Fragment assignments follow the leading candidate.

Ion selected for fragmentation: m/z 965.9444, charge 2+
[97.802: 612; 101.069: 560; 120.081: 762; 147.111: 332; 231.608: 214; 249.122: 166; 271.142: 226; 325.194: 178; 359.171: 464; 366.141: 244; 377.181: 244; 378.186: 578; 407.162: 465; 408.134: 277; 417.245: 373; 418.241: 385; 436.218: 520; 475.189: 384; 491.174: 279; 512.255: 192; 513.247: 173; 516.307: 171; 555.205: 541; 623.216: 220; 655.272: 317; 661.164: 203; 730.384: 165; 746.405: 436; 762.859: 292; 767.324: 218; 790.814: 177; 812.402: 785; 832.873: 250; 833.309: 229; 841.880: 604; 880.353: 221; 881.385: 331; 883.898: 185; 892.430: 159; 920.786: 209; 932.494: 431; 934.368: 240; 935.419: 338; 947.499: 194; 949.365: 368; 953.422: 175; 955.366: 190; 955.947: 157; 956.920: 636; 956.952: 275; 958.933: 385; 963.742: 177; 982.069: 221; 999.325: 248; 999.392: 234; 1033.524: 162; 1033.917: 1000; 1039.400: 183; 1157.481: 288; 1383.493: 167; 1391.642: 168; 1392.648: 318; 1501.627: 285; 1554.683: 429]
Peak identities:
147.11 → y1 +K
417.25 → y4 +NGV
516.31 → y5 +V
746.41 → y7 +TE
932.49 → y8 +W
1033.52 → y9 +T
1391.64 → y12 +DEN
1554.68 → y13 +Y
841.88 → y14^2 +Q
249.12 → b2 +FT
377.18 → b3 +Q
655.27 → b5 +YD
999.39 → b8 +ENT
832.87 → y14-H2O^2
883.90 → y15-NH3^2
359.17 → b3-H2O
880.35 → b7-H2O
956.95 → precursor-H2O^2
408.13 → internal YDE
101.07 → immonium Q
120.08 → immonium F
Suggested sequence: FTQYDENTWTEVNGVK [99%]
Modified residues: none | Elemental formula: C86H123N21O30 | Theoretical neutral mass: 1929.8745 Da | Precursor mass error: -0.1 ppm | Intensity explained: 34% | Bond coverage: 10 of 15 | Taxon: Equus caballus

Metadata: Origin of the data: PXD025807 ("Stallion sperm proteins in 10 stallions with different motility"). Source species: Equus caballus. Sample details: material: spermatozoa; method: reversed-phase UHPLC, positive ESI, Q-TOF, auto MS/MS, label-free. Protease used: trypsin. For these spectra the fragmentation method was CID.